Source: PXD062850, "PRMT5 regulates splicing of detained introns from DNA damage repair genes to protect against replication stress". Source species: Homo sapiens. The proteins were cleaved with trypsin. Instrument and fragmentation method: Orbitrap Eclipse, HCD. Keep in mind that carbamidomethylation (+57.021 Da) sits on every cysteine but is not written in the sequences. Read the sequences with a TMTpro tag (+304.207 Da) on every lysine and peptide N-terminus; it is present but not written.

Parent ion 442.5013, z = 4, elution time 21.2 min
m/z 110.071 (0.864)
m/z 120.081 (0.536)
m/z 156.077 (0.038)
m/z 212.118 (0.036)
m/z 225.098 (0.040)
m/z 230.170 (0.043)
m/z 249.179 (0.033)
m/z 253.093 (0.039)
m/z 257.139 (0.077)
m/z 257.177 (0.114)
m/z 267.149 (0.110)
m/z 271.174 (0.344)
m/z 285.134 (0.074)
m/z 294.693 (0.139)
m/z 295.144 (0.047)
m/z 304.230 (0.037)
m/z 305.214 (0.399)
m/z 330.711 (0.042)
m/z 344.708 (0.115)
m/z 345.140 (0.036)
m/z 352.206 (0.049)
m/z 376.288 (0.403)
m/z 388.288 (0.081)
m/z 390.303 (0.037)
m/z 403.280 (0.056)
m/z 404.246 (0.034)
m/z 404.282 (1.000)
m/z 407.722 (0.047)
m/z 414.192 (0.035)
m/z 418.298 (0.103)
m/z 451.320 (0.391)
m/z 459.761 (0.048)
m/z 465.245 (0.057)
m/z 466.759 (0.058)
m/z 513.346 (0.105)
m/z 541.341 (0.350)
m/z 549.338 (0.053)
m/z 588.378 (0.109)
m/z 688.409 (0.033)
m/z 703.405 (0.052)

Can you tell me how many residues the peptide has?
9 residues in total.

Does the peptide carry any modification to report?
The answer is no.

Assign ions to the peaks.
404.282: b1 | 110.071: immonium H | 120.081: immonium F | 376.288: a1 | 305.214: tag ion | 451.320: y1 | 541.341: b2 | 271.174: b2 2+ | 294.693: y2 2+ | 344.708: b3 2+ | 267.149: internal FF-CO | 588.378: y2 | 513.346: a2 | 257.139: internal HF-CO | 285.134: internal HF | 466.759: y5 2+ | 703.405: y3 | 352.206: y3 2+ | 459.761: b5-H2O 2+ | 407.722: y4-NH3 2+ | 295.144: internal FF | 225.098: internal DH-CO | 253.093: internal DH | 345.140: internal TQD | 688.409: b3

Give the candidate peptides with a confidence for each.
VHFFTQDHK (prob. 99%)

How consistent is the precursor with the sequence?
Error 0.0 ppm vs. calculated m/z 442.5013.

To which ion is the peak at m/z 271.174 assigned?
m/z 271.174: b2 2+, the first 2 residues (VH), charge 2+.